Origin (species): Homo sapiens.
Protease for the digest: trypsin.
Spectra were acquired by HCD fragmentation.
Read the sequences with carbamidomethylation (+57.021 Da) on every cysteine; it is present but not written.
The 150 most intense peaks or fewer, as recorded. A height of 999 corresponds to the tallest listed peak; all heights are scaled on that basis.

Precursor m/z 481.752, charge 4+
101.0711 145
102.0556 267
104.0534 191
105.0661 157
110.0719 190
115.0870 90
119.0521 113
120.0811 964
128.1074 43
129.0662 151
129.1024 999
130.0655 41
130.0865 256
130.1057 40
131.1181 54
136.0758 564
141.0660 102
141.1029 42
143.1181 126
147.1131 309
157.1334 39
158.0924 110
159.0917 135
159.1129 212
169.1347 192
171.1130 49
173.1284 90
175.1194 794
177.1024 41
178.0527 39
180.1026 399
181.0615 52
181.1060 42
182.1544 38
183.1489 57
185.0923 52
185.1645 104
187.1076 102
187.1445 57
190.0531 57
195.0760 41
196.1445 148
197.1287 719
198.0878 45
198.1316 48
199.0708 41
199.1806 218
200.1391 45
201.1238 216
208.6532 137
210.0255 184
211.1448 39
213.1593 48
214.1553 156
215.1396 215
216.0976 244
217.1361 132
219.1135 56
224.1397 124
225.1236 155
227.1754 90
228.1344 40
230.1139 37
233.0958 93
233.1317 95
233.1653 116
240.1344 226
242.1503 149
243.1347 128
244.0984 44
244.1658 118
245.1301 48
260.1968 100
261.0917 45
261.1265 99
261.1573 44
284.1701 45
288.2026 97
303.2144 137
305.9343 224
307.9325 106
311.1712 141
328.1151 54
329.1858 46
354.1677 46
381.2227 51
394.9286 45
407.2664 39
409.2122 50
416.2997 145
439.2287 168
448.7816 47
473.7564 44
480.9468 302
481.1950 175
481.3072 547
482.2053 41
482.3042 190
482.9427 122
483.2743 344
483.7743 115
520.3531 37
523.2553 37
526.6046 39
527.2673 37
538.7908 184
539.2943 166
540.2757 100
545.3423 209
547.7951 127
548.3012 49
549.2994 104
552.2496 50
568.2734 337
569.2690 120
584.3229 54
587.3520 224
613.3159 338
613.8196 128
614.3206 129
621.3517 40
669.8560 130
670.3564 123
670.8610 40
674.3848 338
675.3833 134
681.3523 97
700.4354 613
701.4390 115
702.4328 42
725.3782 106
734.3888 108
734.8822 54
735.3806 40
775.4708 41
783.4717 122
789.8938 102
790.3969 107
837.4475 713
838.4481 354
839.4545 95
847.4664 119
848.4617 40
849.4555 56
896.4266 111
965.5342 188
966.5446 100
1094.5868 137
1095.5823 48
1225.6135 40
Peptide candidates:
* QLSQELMEKYEELKR | 99%
PTMs: none; Monoisotopic mass: 1922.9772 Da; Intensity explained: 37%; Bonds covered: 13 of 14; Protein: Centrosomal protein of 63 kDa (CEP63, Q96MT8); Position in protein: 366-380; Taxon: Homo sapiens; Residues the ladder does not order: Q1-L2
Fragment ions: [(101.0711, "a_1"), (102.0556, "imm E"), (104.0534, "imm M"), (136.0758, "imm Y"), (158.0924, "y_1-NH3"), (175.1194, "y_1"), (200.1391, "y_3-NH3 2+"), (208.6532, "y_3 2+"), (214.1553, "a_2"), (224.1397, "b_2-H2O"), (225.1236, "b_2-NH3"), (242.1503, "b_2"), (303.2144, "y_2"), (311.1712, "b_3-H2O"), (329.1858, "b_3"), (409.2122, "y_9 3+"), (416.2997, "y_3"), (439.2287, "b_4-H2O"), (538.7908, "y_8-H2O 2+"), (539.2943, "y_8-H2O 2+ iso1"), (545.3423, "y_4"), (547.7951, "y_8 2+"), (548.3012, "y_8 2+ iso1"), (552.2496, "internal MEKY"), (568.2734, "b_5-H2O"), (613.3159, "y_9 2+"), (613.8196, "y_9 2+ iso1"), (614.3206, "y_9 2+ iso2"), (669.8560, "y_10 2+"), (670.3564, "y_10 2+ iso1"), (670.8610, "y_10 2+ iso2"), (674.3848, "y_5"), (675.3833, "y_5 iso1"), (681.3523, "b_6-H2O"), (725.3782, "y_11-H2O 2+"), (734.3888, "y_11 2+"), (789.8938, "y_12-NH3 2+"), (790.3969, "y_12-NH3 2+ iso1"), (837.4475, "y_6"), (838.4481, "y_6 iso1"), (839.4545, "y_6 iso2"), (965.5342, "y_7"), (966.5446, "y_7 iso1"), (1094.5868, "y_8"), (1095.5823, "y_8 iso1")]